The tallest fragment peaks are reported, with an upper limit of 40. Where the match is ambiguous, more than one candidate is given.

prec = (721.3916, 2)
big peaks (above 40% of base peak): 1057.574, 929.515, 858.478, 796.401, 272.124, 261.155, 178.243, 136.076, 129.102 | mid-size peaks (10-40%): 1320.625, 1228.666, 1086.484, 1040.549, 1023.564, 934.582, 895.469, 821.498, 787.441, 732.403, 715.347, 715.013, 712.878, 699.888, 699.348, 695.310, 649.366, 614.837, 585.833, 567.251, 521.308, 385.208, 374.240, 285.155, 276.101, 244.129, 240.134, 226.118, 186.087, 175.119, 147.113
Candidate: [+43.0058]-DLLQAAQDKLQR
Match confidence: less likely, 25%
Could also be: other (more likely than not, 75%)
Annotated peaks: 929.515 = y8; 1057.574 = y9; 858.478 = y7; 272.124 = b2; 385.208 = b3; 585.833 = y10++; 175.119 = y1; 787.441 = y6; 1040.549 = y9-NH3; 712.878 = precursor-NH3++; 244.129 = a2

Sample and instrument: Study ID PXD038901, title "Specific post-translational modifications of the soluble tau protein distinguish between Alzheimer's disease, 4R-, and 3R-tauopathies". Origin (species): Homo sapiens. Digested with trypsin. The instrument was Orbitrap Fusion Lumos, and the fragmentation method was HCD.